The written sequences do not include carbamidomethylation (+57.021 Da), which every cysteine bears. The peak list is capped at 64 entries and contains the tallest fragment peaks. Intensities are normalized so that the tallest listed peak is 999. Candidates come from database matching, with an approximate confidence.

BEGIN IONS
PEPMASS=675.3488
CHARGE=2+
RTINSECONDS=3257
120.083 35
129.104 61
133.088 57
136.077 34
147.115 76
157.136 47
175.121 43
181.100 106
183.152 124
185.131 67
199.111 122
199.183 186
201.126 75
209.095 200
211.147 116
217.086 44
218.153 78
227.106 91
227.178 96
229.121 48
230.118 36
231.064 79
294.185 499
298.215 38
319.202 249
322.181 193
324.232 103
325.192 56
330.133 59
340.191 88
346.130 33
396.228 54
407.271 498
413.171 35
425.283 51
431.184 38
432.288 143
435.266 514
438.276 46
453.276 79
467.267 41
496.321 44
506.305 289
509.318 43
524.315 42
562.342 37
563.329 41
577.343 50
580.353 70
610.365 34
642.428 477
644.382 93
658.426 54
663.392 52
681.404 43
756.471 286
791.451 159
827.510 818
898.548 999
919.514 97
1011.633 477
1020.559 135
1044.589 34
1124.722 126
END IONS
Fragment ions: 175.121 [y_1 +R]; 644.382 [y_5]; 791.451 [y_6 +F]; 396.228 [y_6^2]; 919.514 [y_7 +Q]; 1020.559 [y_8 +T]; 231.064 [b_2 +DD]; 330.133 [b_3 +V]; 431.184 [b_4 +T]; 413.171 [b_4-18]; 120.083 [imm F]
Match: DDVTQFNELLR - very likely
Modifications: none
Calculated monoisotopic mass: 1348.6623 Da
Precursor error: +15.4 ppm
Matched intensity: 9%
Order taken from the database: N7-L10
Apparently also in the isolation window: EPILAANPLLTAK (2+), giving 147.115 [y_1]; 218.153 [y_2]; 227.106 [b_2]; 319.202 [y_3]; 340.191 [b_3]; 432.288 [y_4]; 453.276 [b_4]; 524.315 [b_5]; 642.428 [y_6]; 756.471 [y_7]; 827.510 [y_8]; 898.548 [y_9]; 1011.633 [y_10]; 1124.722 [y_11]

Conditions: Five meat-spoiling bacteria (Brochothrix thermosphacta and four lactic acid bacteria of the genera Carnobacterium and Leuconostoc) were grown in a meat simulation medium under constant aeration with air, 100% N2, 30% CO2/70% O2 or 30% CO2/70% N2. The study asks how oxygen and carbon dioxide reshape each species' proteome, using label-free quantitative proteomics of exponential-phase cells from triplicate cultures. Sample details: material: bacterial cells; medium: meat simulation medium; time: exponential growth phase. Digestion was done with trypsin. Note that the data were acquired on Q Exactive HF-X with HCD fragmentation.